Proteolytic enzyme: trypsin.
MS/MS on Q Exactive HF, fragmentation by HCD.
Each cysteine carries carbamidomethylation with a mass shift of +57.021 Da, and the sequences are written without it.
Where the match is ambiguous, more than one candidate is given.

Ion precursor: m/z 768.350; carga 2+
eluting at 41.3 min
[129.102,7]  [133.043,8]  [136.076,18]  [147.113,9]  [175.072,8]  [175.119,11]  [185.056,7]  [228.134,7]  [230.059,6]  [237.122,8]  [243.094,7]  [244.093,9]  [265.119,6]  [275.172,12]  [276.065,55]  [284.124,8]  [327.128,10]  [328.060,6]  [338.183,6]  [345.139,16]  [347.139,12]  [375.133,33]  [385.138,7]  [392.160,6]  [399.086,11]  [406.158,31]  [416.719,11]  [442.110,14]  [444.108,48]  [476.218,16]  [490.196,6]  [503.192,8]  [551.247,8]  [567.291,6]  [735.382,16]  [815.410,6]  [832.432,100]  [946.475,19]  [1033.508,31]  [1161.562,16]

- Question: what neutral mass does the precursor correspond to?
  First m/z − 1.00728, then × 2: 1534.685 Da.

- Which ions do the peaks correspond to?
  175.119 = y1+ | 338.183 = y2+ | 567.291 = y4+ | 735.382 = y6+ | 832.432 = y7+ | 416.719 = y7++ | 946.475 = y8+ | 1033.508 = y9+ | 1161.562 = y10+ | 276.065 = b2+ | 375.133 = b3+ | 503.192 = b4+ | 815.410 = y7-NH3+ | 133.043 = a1+ | 347.139 = a3+ | 228.134 = internal VQ | 136.076 = Y immonium

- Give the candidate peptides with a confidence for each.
  CDVQSNPPATQYR
Match confidence: high, 99%

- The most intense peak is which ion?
  You are looking at y7+ at m/z 832.432, which corresponds to the last 7 residues (PPATQYR), charge 1+.

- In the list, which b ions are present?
  b2, b3 and b4.

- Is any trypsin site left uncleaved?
  No, none.

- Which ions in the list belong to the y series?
  y1, y2, y4, y6, y7, y8, y9 and y10.